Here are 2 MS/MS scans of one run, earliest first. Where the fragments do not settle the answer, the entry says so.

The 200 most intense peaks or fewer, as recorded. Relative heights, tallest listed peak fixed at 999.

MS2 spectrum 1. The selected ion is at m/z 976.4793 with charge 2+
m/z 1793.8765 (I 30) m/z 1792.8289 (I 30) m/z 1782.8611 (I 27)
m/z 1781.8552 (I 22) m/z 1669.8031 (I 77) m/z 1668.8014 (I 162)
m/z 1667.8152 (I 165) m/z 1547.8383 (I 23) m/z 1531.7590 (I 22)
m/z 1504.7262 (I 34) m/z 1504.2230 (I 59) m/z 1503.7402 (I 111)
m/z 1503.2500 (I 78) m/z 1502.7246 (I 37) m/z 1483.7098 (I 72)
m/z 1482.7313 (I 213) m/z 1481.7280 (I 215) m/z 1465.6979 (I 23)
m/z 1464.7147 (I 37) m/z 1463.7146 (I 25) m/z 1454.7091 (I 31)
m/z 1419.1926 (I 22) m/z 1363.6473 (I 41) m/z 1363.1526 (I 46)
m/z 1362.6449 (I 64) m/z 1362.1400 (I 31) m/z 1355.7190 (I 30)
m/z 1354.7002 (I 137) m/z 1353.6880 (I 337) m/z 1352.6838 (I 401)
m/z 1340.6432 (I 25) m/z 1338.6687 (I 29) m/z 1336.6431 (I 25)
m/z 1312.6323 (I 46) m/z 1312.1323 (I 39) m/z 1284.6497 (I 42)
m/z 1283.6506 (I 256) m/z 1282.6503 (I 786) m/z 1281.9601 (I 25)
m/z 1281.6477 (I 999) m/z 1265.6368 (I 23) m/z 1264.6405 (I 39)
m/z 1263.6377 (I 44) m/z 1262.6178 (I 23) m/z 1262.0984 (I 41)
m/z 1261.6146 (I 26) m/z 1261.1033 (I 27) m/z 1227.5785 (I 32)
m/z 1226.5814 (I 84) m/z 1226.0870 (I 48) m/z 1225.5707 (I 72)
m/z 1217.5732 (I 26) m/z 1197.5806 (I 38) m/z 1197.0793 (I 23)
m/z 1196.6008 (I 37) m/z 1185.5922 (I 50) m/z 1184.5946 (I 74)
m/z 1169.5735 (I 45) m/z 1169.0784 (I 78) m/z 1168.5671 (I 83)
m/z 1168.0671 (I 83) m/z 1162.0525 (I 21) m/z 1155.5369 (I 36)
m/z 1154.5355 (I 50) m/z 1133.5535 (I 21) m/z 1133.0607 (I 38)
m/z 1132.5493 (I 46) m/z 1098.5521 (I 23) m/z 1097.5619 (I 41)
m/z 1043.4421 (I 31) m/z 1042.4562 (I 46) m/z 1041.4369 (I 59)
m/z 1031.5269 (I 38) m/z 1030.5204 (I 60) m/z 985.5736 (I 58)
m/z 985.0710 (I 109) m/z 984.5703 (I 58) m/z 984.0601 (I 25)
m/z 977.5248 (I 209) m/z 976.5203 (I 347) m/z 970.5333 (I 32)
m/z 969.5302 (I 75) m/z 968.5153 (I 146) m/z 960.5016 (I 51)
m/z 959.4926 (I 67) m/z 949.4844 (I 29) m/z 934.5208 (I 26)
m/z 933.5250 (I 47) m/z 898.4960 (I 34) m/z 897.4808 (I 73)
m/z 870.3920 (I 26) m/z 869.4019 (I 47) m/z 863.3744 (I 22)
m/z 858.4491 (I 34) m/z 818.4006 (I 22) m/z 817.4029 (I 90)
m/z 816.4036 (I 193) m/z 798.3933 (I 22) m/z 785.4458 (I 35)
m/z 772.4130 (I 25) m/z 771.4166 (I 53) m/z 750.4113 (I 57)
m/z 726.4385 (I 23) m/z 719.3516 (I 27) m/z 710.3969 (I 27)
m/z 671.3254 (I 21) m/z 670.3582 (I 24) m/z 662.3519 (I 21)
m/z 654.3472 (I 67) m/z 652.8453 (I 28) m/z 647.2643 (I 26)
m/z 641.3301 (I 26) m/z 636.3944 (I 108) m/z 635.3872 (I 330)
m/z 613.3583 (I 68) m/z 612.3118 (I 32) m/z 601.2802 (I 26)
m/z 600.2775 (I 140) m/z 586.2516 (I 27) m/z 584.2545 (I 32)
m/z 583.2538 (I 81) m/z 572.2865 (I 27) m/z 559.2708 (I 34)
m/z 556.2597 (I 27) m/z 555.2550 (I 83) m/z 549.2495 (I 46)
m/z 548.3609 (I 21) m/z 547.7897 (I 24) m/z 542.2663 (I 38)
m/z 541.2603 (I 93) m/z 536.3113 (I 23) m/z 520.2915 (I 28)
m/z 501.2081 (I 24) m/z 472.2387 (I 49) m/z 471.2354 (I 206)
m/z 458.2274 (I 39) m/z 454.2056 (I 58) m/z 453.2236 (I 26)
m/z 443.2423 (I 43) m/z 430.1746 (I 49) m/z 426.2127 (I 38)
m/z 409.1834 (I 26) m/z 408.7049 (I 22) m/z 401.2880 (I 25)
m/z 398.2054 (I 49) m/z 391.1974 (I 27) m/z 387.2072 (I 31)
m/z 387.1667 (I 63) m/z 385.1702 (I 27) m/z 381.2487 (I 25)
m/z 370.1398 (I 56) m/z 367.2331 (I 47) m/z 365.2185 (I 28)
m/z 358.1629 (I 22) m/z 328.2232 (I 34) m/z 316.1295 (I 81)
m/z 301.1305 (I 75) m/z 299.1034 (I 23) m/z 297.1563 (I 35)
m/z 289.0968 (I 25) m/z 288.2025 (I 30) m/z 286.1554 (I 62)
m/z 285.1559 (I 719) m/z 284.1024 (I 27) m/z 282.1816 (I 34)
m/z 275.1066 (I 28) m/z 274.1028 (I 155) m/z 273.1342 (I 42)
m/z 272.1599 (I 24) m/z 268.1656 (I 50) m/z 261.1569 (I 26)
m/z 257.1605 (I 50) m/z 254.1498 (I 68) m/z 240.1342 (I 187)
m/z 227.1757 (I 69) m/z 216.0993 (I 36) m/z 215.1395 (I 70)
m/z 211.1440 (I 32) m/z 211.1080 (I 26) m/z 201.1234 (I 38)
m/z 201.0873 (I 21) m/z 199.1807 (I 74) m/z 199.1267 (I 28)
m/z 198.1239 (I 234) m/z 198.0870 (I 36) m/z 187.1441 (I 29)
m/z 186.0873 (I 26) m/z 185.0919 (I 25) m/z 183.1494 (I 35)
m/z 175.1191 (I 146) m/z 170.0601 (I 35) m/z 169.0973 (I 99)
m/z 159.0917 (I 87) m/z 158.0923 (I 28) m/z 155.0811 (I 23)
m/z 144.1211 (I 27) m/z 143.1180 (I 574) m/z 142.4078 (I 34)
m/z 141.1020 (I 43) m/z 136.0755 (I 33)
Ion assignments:
- y1+, 175.1191
- y2+, 288.2025
- y3+, 401.2880
- y4+, 548.3609
- y5+, 635.3872
- y6+, 750.4113
- y7+, 897.4808
- y8+, 968.5153
- y9+, 1097.5619
- y10+, 1184.5946
- y11+, 1281.6477
- y11++, 641.3301
- y12+, 1352.6838
- y13+, 1481.7280
- y14+, 1667.8152
- y15+, 1781.8552
- b2+, 285.1559
- b3+, 471.2354
- b4+, 600.2775
- y1-NH3+, 158.0923
- y11-H2O+, 1263.6377
- y13-H2O+, 1463.7146
- b3-H2O+, 453.2236
- b3-NH3+, 454.2056
- b4-NH3+, 583.2538
- a1+, 143.1180
- a2+, 257.1605
- a3+, 443.2423
- a4+, 572.2865
- int AP-CO, 141.1020
- int AP, 169.0973
- int PS, 185.0919
- int LL-CO, 199.1807
- int EA, 201.0873
- int LL, 227.1757
- int NW-CO, 273.1342
- int NW, 301.1305
- int WE, 316.1295
- int EAPS, 385.1702
- int WEA, 387.1667
- int NWE, 430.1746
- int NWEA, 501.2081
- int PSEAFD, 647.2643
- imm. W, 159.0917
- a1+ 13C, 144.1211
- b3+ 13C, 472.2387
- b4-NH3+ 13C, 584.2545
- b4+ 13C, 601.2802
- y5+ 13C, 636.3944
- y10+ 13C, 1185.5922
- y11-H2O+ 13C, 1264.6405
- y11-H2O+ 13C2, 1265.6368
- y11+ 13C, 1282.6503
- y11+ 13C2, 1283.6506
- y11+ 13C3, 1284.6497
- y12+ 13C, 1353.6880
- y12+ 13C2, 1354.7002
- y13-H2O+ 13C, 1464.7147
- y13+ 13C, 1482.7313
- y15+ 13C, 1782.8611
Candidates, best first:
  (+57.02)-LNWEAPSEAFDSFLLR: favoured, 70%
  something else: outside chance, 30%

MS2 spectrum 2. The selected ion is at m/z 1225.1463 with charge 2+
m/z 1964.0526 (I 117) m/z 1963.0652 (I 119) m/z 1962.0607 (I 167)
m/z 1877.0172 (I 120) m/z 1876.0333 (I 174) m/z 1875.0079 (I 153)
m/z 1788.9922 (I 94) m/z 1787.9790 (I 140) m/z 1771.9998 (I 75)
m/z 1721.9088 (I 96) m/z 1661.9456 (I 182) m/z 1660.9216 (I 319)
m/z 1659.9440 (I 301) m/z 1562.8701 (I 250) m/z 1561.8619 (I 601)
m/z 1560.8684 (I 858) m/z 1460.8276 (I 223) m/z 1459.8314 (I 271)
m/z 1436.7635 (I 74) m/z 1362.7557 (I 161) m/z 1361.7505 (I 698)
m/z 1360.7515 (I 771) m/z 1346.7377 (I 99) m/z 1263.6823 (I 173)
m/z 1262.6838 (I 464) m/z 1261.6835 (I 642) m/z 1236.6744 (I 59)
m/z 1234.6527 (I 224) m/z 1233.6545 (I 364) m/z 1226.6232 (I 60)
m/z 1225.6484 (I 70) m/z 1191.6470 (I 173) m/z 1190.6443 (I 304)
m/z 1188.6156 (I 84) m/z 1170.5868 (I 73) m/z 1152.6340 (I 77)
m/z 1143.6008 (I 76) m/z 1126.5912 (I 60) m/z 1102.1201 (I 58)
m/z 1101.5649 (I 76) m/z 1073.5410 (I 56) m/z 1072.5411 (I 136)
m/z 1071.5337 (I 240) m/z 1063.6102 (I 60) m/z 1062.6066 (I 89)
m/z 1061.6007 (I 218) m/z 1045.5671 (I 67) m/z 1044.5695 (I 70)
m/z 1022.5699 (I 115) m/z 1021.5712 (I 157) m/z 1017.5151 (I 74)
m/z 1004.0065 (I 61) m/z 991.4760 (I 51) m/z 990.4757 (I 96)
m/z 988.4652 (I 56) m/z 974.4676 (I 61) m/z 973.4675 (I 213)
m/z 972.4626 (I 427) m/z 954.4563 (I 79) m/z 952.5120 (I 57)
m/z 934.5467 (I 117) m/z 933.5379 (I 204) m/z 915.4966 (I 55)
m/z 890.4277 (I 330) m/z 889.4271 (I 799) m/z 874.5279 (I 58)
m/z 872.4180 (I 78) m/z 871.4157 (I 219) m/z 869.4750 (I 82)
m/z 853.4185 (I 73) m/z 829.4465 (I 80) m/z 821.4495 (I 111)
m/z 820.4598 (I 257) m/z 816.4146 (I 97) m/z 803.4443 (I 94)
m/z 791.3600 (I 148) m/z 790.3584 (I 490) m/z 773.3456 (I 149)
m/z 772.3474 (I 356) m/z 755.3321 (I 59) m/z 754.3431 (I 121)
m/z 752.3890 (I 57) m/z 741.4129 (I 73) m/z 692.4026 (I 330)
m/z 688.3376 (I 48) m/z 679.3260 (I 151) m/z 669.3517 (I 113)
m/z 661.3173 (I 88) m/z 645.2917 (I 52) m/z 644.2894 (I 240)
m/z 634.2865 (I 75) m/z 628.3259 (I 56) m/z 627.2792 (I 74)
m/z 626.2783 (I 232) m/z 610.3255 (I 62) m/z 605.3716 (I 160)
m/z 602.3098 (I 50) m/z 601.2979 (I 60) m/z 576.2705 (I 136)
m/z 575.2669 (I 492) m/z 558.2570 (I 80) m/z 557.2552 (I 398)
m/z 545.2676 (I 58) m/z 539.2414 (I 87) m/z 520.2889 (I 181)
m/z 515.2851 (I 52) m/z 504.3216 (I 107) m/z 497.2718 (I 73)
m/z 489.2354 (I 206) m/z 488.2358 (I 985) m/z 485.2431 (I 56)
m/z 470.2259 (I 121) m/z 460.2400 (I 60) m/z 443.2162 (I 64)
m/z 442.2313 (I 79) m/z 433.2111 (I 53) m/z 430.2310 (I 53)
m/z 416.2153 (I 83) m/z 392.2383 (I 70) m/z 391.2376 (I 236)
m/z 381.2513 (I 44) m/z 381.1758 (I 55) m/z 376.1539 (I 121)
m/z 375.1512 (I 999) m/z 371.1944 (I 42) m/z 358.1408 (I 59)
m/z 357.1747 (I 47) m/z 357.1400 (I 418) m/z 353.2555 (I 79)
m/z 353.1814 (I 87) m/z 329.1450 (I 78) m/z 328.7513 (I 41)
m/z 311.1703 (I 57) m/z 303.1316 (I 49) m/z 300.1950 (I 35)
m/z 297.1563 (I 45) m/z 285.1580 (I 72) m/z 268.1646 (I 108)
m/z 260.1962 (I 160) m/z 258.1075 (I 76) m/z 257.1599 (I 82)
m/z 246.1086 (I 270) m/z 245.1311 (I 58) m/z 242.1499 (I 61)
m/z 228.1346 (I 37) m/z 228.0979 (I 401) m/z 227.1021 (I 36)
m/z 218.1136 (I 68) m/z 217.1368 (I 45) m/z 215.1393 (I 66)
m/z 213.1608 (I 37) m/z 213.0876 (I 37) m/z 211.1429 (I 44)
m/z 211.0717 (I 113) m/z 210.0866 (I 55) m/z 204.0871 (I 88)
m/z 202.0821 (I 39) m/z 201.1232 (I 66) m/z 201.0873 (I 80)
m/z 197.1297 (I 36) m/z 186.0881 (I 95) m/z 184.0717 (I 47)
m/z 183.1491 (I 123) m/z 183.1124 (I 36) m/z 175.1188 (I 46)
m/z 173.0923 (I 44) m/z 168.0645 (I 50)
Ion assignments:
- y2+, 260.1962
- y3+, 391.2376
- y4+, 504.3216
- y5+, 605.3716
- y6+, 692.4026
- y7+, 820.4598
- y8+, 933.5379
- y9+, 1061.6007
- y10+, 1190.6443
- y11+, 1261.6835
- y12+, 1360.7515
- y13+, 1459.8314
- y14+, 1560.8684
- y15+, 1659.9440
- y18+, 1962.0607
- b2+, 246.1086
- b3+, 375.1512
- b4+, 488.2358
- b5+, 575.2669
- b7+, 790.3584
- b8+, 889.4271
- b9+, 990.4757
- b11+, 1188.6156
- y9-NH3+, 1044.5695
- b2-H2O+, 228.0979
- b3-H2O+, 357.1400
- b4-H2O+, 470.2259
- b5-H2O+, 557.2552
- b6-H2O+, 644.2894
- b7-H2O+, 772.3474
- b8-H2O+, 871.4157
- b9-H2O+, 972.4626
- b10-H2O+, 1071.5337
- a2+, 218.1136
- a4+, 460.2400
- int AE-CO, 173.0923
- int LS-H2O, 183.1124
- int TI-H2O, 197.1297
- int AE, 201.0873
- int LS, 201.1232
- int TI, 215.1393
- int IM-CO, 217.1368
- int QV, 228.1346
- int QL, 242.1499
- int IM, 245.1311
- int EQ, 258.1075
- int SSQ, 303.1316
- int AEQ, 329.1450
- int EQL-H2O, 353.1814
- int EQL, 371.1944
- int LSSQ, 416.2153
- int LQST, 430.2310
- int STIM, 433.2111
- int AEQL, 442.2313
- b3-H2O+ 13C, 358.1408
- b3+ 13C, 376.1539
- y3+ 13C, 392.2383
- b4+ 13C, 489.2354
- b5-H2O+ 13C, 558.2570
- b5+ 13C, 576.2705
- b6-H2O+ 13C, 645.2917
- b7-H2O+ 13C, 773.3456
- b7+ 13C, 791.3600
- b8-H2O+ 13C, 872.4180
- b8+ 13C, 890.4277
- y8+ 13C, 934.5467
- b9-H2O+ 13C, 973.4675
- b9-H2O+ 13C2, 974.4676
- b9+ 13C, 991.4760
- y9-NH3+ 13C, 1045.5671
- y9+ 13C, 1062.6066
- y9+ 13C2, 1063.6102
- b10-H2O+ 13C, 1072.5411
- b10-H2O+ 13C2, 1073.5410
- y10+ 13C, 1191.6470
- y11+ 13C, 1262.6838
- y11+ 13C2, 1263.6823
- y12+ 13C, 1361.7505
- y12+ 13C2, 1362.7557
- y13+ 13C, 1460.8276
- y14+ 13C, 1561.8619
- y14+ 13C2, 1562.8701
- y18+ 13C, 1963.0652
- y18+ 13C2, 1964.0526
Candidates, best first:
  (+57.02)-TSELSSQVTVVAEQLQSTIMLK: favoured, 75%
  something else: outside chance, 25%

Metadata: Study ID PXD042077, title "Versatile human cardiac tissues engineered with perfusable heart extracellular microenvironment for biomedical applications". The origin of the sample is Sus scrofa domesticus. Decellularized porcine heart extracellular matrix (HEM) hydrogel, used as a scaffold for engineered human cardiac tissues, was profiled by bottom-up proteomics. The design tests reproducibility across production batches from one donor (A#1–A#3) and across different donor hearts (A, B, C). The sample: material: decellularized heart extracellular matrix hydrogel. Enzymatic digestion was performed using trypsin. Which instrument and fragmentation? Q Exactive HF and HCD.